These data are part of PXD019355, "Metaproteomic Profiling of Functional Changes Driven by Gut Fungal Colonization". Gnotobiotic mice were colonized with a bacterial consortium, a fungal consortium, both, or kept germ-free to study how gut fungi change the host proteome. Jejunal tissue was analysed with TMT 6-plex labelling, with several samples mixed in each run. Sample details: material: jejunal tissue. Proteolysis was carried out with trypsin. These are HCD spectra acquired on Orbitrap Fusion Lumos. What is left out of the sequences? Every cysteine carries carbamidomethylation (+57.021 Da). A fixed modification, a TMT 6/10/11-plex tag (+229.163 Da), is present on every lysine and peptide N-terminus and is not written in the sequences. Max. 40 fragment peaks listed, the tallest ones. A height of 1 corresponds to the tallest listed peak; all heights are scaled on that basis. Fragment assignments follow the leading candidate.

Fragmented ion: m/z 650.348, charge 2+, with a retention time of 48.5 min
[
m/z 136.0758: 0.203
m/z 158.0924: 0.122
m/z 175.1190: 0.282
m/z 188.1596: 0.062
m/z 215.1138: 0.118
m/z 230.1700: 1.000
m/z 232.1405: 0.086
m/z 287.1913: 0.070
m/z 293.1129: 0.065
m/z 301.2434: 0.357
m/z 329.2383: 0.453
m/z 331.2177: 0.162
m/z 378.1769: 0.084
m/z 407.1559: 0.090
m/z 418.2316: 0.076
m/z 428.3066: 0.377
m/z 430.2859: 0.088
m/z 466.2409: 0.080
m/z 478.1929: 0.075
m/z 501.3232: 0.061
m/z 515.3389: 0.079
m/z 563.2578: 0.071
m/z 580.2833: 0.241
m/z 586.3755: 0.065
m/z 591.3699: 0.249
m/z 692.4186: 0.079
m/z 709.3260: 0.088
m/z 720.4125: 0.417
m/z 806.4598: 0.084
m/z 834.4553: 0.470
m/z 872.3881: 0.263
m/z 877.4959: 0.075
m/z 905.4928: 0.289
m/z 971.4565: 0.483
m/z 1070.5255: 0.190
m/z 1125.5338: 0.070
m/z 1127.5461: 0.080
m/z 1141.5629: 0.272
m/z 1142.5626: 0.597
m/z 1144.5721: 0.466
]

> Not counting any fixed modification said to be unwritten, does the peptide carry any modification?
No, there is none to report.

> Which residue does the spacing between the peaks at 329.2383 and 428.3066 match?
Subtraction gives 99.0683, which matches the residue mass of valine (V) (99.0684).

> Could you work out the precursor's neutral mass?
1298.681 Da, calculated as (m/z − 1.00728) × 2.

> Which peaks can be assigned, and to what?
175.1190 (y1) | 232.1405 (y2) | 466.2409 (y4) | 580.2833 (y5) | 709.3260 (y6) | 872.3881 (y7) | 971.4565 (y8) | 329.2383 (b1) | 428.3066 (b2) | 591.3699 (b3) | 720.4125 (b4) | 834.4553 (b5) | 905.4928 (b6) | 158.0924 (y1-NH3) | 215.1138 (y2-NH3) | 378.1769 (y3-NH3) | 563.2578 (y5-NH3) | 301.2434 (a1) | 692.4186 (a4) | 806.4598 (a5) | 877.4959 (a6) | 293.1129 (internal YE) | 407.1559 (internal YEN) | 478.1929 (internal YENA) | 136.0758 (imm. Y) | 230.1700 (cleaved tag)

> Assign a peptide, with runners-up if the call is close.
VVYENAYGR, probability 99%

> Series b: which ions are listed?
b1, b2, b3, b4, b5 and b6.

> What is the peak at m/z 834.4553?
m/z 834.4553 is b5: the first 5 residues (VVYEN), charge 1+.

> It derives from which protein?
Thioredoxin reductase 1, cytoplasmic (Txnrd1, Q9JMH6), residues 239 to 247.

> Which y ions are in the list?
y1, y2, y4, y5, y6, y7 and y8.